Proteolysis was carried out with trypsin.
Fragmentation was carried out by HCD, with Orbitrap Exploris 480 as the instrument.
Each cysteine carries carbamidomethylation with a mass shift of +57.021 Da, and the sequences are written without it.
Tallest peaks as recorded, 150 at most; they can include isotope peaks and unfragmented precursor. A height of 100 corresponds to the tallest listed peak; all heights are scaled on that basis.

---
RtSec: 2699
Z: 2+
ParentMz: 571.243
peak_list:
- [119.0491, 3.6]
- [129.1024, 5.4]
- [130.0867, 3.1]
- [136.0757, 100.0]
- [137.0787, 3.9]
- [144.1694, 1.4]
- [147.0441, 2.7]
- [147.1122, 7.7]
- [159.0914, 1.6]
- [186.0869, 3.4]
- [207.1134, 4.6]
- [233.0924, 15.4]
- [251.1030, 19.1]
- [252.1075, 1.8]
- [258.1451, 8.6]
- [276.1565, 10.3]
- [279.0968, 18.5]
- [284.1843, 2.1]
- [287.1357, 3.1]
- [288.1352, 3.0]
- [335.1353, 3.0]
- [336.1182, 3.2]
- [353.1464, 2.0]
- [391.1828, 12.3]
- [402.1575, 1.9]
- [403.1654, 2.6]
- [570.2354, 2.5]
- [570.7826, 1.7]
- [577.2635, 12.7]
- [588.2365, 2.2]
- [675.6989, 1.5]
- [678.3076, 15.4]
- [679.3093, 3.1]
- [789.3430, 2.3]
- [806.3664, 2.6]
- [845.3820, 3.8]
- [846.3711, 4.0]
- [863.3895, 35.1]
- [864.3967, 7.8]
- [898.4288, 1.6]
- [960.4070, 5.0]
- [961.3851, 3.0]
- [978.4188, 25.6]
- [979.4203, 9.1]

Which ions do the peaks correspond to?
y1 +K = 147.1122, y2 +E = 276.1565, y3 +D = 391.1828, y4 +W = 577.2635, y5 +T = 678.3076, y6 +Q = 806.3664, y7 +G = 863.3895, y8 +D = 978.4188, b2 +YD = 279.0968, b3 +G = 336.1182, y1-H2O = 129.1024, y1-NH3 = 130.0867, y2-H2O = 258.1451, y6-NH3 = 789.3430, y7-H2O = 845.3820, y7-NH3 = 846.3711, y8-H2O = 960.4070, y8-NH3 = 961.3851, a2 = 251.1030, internal-GQ = 186.0869, internal-GQT = 287.1357, internal-TW = 288.1352, imm Y = 136.0757, imm W = 159.0914, imm Y 13C = 137.0787, a2 13C = 252.1075, y5 13C = 679.3093, y7 13C = 864.3967, y8 13C = 979.4203

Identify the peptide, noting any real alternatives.
YDGQTWDEK - 99%

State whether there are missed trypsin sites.
It has none.